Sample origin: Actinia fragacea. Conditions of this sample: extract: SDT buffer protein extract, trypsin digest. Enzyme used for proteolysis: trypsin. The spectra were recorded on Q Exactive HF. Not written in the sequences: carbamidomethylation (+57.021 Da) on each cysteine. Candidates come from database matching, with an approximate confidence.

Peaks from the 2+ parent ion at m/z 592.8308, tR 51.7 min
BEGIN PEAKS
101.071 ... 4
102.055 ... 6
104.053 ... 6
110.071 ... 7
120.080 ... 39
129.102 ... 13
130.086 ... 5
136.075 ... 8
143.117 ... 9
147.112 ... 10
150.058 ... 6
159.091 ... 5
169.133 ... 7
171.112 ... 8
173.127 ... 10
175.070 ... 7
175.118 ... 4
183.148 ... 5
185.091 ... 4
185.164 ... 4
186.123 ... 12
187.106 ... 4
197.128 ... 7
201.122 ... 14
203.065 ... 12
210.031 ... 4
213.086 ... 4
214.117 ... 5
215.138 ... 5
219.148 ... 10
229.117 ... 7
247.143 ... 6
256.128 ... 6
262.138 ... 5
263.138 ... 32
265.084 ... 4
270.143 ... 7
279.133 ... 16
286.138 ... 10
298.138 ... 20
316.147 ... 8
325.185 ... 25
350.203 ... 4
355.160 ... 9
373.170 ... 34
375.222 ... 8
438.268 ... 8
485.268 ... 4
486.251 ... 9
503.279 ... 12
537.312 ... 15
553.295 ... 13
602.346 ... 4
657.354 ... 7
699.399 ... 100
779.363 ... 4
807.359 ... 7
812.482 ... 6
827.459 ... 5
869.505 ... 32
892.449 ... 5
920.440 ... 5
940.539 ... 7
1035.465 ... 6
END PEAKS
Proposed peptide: DSIGIPVQLDK 0.99
PTMs: none
Formula: C52H89N13O18
Error: +1.9 ppm
Intensity explained: 60%
Cleavages seen: 9 of 10
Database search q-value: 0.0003
Protein match: Uncharacterized protein LOC116295397 (LOC116295397, A0A6P8HUT3)
Protein positions: 28-38
Measured neutral mass: 1183.647 Da
What each peak is: imm. Q (101.071), y1-18 (129.102), y1-17 (130.086), internal IG-28 (143.117), y1 (147.112), internal PV-28 (169.133), internal IG (171.112), internal SI-28 (173.127), a2 (175.070), internal PV (197.128), internal SI (201.122), b2 (203.065), internal LD (229.117), y2 (262.138), b3-18 (298.138), b3 (316.147), internal PVQ (325.185), y6^2+ (350.203), b4-18 (355.160), b4 (373.170), y3 (375.222), internal IPVQ (438.268), y4-18 (485.268), b5 (486.251), y4 (503.279), internal PVQLD (553.295), y5 (602.346), y6 (699.399), y7 (812.482), y8 (869.505)